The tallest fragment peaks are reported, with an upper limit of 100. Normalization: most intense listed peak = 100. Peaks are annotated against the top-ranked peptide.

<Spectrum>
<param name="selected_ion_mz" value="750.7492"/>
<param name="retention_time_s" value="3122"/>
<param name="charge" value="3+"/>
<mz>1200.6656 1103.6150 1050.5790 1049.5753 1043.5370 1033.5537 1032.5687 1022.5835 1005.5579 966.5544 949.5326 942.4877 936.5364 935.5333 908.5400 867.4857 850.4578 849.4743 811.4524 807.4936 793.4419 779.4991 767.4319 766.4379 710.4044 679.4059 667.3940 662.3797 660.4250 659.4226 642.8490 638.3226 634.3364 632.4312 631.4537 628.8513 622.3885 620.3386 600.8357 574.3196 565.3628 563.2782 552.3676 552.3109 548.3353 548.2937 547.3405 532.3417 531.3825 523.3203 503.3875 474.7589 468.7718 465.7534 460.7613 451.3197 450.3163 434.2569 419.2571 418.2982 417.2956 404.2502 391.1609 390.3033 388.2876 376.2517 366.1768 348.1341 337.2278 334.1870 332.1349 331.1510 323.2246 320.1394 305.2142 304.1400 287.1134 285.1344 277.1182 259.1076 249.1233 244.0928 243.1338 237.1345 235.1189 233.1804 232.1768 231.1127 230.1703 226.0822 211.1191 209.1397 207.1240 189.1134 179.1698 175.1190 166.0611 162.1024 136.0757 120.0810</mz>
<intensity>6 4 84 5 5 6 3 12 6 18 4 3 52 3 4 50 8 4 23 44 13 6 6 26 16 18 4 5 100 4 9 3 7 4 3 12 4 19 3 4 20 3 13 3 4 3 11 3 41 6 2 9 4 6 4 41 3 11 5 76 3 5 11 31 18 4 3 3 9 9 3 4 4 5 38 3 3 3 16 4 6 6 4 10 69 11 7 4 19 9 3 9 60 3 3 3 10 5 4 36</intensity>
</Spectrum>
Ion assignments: 451.3197 y1; 565.3628 y2; 679.4059 y3; 766.4379 y4; 867.4857 y5; 966.5544 y6; 1103.6150 y7; 552.3109 y7++; 1200.6656 y8; 600.8357 y8++; 418.2982 b1; 531.3825 b2; 660.4250 b3; 807.4936 b4; 936.5364 b5; 1050.5790 b6; 642.8490 b8++; 548.3353 y2-NH3; 662.3797 y3-NH3; 849.4743 y5-H2O; 850.4578 y5-NH3; 949.5326 y6-NH3; 1032.5687 b6-H2O; 1033.5537 b6-NH3; 634.3364 b8-NH3++; 390.3033 a1; 503.3875 a2; 632.4312 a3; 779.4991 a4; 908.5400 a5; 1022.5835 a6; 207.1240 internal PH-CO; 209.1397 internal HV-CO; 226.0822 internal EN-H2O; 235.1189 internal PH; 237.1345 internal HV; 243.1338 internal LE; 244.0928 internal EN; 249.1233 internal EF-CO; 259.1076 internal EF-H2O; 277.1182 internal EF; 334.1870 internal PHV; 391.1609 internal FEN; 120.0810 imm(F); 305.2142 whole tag
Leading candidate: [+304.2071]-ILEFENPHVTSNNK[+304.2071] [99%]
PTMs: a TMTpro tag on the N-terminus and a TMTpro tag on K14 | Monoisotopic mass: 2249.2301 Da | Precursor mass error: -1.9 ppm | Cleavages seen: 13 of 13 | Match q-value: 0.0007 | Taxon: Rattus norvegicus | Measured neutral mass: 2249.226 Da

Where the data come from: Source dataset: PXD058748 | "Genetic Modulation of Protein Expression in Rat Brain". Organism: Rattus norvegicus. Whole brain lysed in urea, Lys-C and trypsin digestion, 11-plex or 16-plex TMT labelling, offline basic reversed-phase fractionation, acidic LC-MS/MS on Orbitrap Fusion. Sample conditions: material: whole brain. Enzyme used for proteolysis: trypsin. Spectra from Orbitrap Fusion, fragmentation method HCD.